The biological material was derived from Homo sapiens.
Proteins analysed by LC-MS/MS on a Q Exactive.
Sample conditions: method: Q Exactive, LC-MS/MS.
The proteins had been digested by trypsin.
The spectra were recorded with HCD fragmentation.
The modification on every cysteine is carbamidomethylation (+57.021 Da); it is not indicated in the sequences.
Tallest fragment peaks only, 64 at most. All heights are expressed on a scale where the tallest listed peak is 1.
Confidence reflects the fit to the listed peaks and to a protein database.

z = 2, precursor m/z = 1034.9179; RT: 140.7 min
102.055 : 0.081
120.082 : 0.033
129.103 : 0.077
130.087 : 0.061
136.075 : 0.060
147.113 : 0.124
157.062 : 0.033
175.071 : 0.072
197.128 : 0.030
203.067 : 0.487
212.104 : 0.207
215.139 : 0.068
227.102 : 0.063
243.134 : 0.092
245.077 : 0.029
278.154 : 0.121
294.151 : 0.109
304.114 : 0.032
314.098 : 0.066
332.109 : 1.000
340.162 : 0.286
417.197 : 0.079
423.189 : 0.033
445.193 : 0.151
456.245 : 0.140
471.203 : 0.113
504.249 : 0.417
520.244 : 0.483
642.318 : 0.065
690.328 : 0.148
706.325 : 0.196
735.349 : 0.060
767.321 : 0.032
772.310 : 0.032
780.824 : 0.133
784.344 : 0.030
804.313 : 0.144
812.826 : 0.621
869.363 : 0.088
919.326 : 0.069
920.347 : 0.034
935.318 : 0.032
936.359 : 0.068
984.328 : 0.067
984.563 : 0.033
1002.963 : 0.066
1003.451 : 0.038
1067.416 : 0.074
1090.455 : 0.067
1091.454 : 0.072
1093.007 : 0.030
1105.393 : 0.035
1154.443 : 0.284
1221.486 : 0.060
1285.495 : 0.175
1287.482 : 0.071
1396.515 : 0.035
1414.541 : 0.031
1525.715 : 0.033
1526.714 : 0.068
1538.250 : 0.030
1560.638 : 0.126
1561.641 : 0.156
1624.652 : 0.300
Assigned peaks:
147.113	y1
278.154	y2
504.249	y4
690.328	y5
1067.416	y8
1154.443	y9
1285.495	y10
1624.652	y13
812.826	y13^2
869.363	y14^2
203.067	b2
332.109	b3
445.193	b4
784.344	b7
129.103	y1-H2O
130.087	y1-NH3
1090.455	y9-CH4SO
1221.486	y10-CH4SO
1396.515	y11-NH3
1560.638	y13-CH4SO
780.824	y13-CH4SO^2
804.313	y13-NH3^2
314.098	b3-H2O
767.321	b7-NH3
175.071	a2
304.114	a3
417.197	a4
212.104	internal-PN
215.139	internal-EL-CO
227.102	internal-PE
243.134	internal-EL
245.077	internal-DE
340.162	internal-PNQ
471.203	internal-PNQM
102.055	immonium E
1091.454	y9-CH4SO M+1
1561.641	y13-CH4SO M+1
Matches:
1. SDELPNQMSM(+15.99)DDWPEMK 0.60
2. SDELPNQMSMDDWPEM(+15.99)K 0.35
The peaks do not settle the modification site.
Organism: Homo sapiens | Observed mass: 2067.821 Da